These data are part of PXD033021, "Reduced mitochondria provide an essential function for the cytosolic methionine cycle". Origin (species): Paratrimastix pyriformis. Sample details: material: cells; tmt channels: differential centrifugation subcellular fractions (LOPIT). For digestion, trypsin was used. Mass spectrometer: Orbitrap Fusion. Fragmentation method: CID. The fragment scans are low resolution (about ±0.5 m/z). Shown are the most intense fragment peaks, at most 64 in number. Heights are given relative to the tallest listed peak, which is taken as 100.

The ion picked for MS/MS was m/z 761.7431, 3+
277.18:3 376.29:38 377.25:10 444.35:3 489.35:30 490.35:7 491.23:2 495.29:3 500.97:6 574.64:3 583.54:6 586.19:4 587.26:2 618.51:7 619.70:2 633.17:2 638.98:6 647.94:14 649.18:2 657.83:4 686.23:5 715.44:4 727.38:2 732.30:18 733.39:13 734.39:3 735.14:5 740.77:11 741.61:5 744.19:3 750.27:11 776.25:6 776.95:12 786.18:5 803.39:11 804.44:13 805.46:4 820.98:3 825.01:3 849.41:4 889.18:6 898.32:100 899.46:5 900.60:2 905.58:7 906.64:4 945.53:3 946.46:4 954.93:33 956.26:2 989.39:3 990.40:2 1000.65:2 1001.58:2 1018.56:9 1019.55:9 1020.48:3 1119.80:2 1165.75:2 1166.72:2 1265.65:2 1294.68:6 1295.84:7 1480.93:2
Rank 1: [+229.1629]-VEGAFATIM[+15.9949]EWANEIK[+229.1629], confident
PTMs: a TMT 6/10/11-plex tag on the N-terminus, oxidation on M9 and a TMT 6/10/11-plex tag on K16
Calculated monoisotopic mass: 2282.2023 Da
Mass error: +2.3 ppm
Cleavages seen: 10 of 15
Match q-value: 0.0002
Residues the ladder does not order: V1-A4, F5-A6, A12-N13
Identified fragments: y(1) 376.29; y(1) iso1 377.25; y(2) 489.35; y(2) iso1 490.35; y(6) 2+ 495.29; b(8)-H2O 2+ 500.97; b(9) 2+ 583.54; b(4) 586.19; y(3) 618.51; y(3) iso1 619.70; b(10)-H2O 2+ 638.98; b(10) 2+ 647.94; b(11) 2+ or y(10) 2+ 740.77; y(5) 803.39; b(6) 804.44; b(6) iso1 805.46; y(12) 2+ 849.41; b(14) 2+ 898.32; b(7) 905.58; b(7) iso1 906.64; b(15)-H2O 2+ 945.53; b(15) 2+ 954.93; b(8)-H2O 1000.65; b(8) 1018.56; b(9) 1165.75; y(8) 1265.65; b(10) 1294.68